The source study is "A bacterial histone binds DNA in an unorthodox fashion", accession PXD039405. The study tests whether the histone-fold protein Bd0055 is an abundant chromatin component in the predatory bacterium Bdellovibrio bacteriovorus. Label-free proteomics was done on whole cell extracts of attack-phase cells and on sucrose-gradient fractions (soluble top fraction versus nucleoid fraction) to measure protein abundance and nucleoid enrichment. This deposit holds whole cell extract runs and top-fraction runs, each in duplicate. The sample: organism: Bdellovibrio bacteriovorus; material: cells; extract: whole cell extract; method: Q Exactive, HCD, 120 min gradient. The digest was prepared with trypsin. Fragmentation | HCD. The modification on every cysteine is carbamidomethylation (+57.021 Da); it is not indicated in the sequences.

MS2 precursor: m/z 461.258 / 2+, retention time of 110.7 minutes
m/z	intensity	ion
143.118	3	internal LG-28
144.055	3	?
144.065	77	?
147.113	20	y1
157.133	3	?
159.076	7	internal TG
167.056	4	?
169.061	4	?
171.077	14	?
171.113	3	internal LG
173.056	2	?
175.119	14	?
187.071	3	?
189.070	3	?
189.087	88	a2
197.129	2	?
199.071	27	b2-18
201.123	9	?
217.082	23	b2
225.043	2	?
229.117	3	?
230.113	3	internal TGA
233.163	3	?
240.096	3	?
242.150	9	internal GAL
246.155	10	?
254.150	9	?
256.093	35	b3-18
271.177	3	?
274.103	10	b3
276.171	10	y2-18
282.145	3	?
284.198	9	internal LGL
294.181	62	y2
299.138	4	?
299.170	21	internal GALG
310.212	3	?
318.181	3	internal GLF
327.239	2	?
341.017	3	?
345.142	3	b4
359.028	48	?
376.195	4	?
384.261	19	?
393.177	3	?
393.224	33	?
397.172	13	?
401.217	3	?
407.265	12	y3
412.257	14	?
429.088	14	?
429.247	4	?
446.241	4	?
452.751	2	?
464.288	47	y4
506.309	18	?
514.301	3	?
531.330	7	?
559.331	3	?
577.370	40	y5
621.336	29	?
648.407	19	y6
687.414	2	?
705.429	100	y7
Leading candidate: DTGALGLFK (confidence 99%)
PTMs: none | Elemental formula: C42H68N10O13 | Monoisotopic mass: 920.4967 Da | Backbone bonds with an ion: 7 of 8 | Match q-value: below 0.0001 | Protein match: ADP-L-glycero-D-manno-heptose-6-epimerase (hldD, A0A1Z3N4J7) | Organism: Bdellovibrio bacteriovorus | Residues whose order the peaks leave open: D1-T2